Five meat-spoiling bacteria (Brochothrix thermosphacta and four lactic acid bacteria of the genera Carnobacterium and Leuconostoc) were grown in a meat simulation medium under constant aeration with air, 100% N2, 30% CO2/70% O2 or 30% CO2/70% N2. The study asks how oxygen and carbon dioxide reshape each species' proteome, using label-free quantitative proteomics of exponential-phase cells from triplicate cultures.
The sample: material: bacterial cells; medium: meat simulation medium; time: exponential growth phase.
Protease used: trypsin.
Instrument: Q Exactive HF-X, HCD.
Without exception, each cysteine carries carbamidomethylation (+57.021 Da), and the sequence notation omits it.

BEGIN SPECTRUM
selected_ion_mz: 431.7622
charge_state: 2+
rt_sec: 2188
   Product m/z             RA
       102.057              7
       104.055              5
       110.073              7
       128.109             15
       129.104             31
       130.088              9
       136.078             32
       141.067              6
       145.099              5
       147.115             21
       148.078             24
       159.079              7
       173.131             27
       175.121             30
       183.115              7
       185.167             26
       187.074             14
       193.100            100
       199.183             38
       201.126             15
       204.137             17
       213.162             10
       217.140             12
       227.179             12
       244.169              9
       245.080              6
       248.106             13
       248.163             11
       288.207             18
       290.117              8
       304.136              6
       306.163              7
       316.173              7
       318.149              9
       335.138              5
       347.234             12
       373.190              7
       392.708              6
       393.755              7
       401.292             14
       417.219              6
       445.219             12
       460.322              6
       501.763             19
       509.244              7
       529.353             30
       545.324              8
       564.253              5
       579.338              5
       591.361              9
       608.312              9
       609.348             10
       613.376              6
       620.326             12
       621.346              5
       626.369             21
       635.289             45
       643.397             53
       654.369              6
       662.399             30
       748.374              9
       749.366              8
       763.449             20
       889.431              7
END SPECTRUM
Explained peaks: imm. M 104.055; y1-H2O 129.104; y1-NH3 130.088; y1 147.115; a2 173.131; b2-H2O 183.115; b2 201.126; a3 244.169; y2 248.163; y3 347.234; y4 460.322; y5 591.361; y6 662.399; y7 763.449
Shortlist:
* VTAMIVTK (0.99)
Theoretical neutral mass: 861.4994 Da | Error: +12.1 ppm | Matched intensity: 22% | Cleavages seen: 7 of 7 | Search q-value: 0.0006 | Order taken from the database: none